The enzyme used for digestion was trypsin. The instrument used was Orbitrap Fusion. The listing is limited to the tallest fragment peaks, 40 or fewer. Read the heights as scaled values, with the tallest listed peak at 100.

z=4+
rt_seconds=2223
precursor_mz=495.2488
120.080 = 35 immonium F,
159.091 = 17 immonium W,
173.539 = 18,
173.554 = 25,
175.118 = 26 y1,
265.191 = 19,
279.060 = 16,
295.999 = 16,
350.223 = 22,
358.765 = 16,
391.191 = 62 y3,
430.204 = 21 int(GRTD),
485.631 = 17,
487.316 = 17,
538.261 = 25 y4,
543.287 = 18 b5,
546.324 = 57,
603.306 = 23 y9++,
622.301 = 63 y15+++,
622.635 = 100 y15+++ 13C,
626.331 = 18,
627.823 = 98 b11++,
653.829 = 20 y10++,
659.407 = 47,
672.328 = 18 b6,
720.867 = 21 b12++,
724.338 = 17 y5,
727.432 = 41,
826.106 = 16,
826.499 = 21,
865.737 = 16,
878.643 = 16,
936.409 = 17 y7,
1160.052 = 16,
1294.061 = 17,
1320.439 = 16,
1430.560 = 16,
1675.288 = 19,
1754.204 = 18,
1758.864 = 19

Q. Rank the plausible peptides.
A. LGRTDETLRPDWFSER
P(correct): 99%

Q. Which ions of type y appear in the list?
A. y1, y3, y4, y5, y7, y9, y10 and y15.

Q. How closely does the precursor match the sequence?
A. Since the calculated m/z is 495.2499, the error works out to -2.2 ppm.

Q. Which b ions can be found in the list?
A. b5, b6, b11 and b12.

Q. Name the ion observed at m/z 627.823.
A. m/z 627.823 = b11++; the first 11 residues (LGRTDETLRPD), charge 2+.